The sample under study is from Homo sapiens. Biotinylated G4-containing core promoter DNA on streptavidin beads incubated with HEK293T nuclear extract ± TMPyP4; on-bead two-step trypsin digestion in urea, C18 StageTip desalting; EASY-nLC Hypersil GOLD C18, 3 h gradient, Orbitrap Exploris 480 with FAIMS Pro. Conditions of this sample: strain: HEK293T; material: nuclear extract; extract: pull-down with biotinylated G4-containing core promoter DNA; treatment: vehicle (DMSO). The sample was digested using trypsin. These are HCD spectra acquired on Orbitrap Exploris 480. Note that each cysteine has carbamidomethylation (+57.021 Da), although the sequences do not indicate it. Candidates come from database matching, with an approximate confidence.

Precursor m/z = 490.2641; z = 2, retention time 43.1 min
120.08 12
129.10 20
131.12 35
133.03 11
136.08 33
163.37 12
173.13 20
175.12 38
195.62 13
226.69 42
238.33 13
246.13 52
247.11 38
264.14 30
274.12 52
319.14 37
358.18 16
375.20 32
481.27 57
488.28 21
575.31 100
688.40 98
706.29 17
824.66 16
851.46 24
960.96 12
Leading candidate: QYLSIAER
Match confidence: very high
Modified residues: none
Molecular formula: C43H70N12O14
Calculated monoisotopic mass: 978.5134 Da
Share of listed intensity explained: 59%
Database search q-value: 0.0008
Observed mass: 978.514 Da
Order taken from the database: A6-E7
Explained peaks: 575.31 [y5]; 688.40 [y6]; 481.27 [parent-H2O²⁺]; 274.12 [b2-H2O]; 175.12 [y1]; 136.08 [immonium Y]; 375.20 [y3]; 264.14 [a2]; 851.46 [y7]; 488.28 [y4]; 358.18 [y3-NH3]